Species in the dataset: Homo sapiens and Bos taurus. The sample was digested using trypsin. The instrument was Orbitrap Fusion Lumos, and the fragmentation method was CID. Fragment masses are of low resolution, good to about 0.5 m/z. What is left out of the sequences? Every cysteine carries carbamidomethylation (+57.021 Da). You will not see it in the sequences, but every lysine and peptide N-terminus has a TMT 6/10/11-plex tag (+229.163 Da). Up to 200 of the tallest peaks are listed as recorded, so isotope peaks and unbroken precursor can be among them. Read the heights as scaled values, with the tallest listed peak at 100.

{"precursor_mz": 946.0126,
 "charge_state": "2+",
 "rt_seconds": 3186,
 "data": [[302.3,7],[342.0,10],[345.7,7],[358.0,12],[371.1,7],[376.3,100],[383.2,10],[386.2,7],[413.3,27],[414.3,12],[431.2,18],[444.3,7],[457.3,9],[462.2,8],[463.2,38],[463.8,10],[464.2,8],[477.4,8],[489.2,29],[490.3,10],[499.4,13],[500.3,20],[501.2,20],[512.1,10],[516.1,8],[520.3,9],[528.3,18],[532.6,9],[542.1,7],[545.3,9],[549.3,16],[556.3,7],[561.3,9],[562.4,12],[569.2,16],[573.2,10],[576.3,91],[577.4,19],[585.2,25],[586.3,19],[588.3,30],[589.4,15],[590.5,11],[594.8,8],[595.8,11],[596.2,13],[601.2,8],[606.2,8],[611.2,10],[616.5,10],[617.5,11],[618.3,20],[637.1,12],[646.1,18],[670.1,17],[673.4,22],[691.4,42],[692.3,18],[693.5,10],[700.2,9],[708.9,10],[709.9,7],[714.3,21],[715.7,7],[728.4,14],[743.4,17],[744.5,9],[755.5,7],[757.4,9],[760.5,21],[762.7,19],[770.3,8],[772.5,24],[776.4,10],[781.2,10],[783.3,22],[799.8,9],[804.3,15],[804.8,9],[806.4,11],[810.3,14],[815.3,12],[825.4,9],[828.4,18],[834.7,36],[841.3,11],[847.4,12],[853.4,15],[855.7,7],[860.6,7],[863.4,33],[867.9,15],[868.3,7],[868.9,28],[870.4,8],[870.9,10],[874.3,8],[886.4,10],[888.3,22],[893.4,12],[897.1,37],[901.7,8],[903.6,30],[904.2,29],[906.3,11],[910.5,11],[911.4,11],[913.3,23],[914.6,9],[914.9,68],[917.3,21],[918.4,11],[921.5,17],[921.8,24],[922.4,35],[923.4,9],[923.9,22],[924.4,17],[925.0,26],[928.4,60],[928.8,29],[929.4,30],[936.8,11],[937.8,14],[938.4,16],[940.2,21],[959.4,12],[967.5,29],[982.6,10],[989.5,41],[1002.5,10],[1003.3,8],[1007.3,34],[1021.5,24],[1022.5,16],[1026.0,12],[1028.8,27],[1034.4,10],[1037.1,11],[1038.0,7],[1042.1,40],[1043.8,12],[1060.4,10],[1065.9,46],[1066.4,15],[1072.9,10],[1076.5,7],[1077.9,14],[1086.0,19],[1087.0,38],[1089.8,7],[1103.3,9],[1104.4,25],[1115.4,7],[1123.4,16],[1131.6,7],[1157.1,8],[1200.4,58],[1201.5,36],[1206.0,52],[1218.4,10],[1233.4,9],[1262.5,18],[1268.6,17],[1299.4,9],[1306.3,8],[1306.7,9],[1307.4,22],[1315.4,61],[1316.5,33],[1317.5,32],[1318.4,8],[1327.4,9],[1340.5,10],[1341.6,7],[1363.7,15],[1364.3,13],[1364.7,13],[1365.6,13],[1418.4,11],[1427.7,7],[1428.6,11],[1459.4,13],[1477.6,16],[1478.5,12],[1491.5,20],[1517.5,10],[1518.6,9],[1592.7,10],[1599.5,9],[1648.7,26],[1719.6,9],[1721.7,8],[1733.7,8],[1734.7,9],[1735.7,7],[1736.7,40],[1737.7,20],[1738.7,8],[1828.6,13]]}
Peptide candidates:
- AINGPTSASGDDISK (prob. 99%)
Modified residues: only the fixed ones
Chemical formula: C74[13C]8H137N19[15N]2O29
Calculated mass: 1890.0100 Da
Error: +0.3 ppm
Matched intensity: 23%
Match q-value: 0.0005
Source protein: RNA-binding protein FXR1 (FXR1, P51114)
Species: Homo sapiens
Stretches of unproven order: A1-N3, P5-T6, A8-S9
Ion assignments: 376.3 y1, 463.2 y2, 576.3 y3, 691.4 y4, 806.4 y5, 863.4 y6, 1021.5 y8, 1306.7 y11, 1363.7 y12, 528.3 b3, 585.2 b4, 783.3 b6, 870.4 b7, 1200.4 b11, 1315.4 b12, 1428.6 b13, 853.4 b7-NH3, 924.4 b8-NH3, 386.2 a2, 500.3 a3, 755.5 a6, 673.4 y4-H2O or y12-H2O++, 577.4 y3 isotope, 692.3 y4 isotope, 1022.5 y8 isotope, 1201.5 b11 isotope, 1316.5 b12 isotope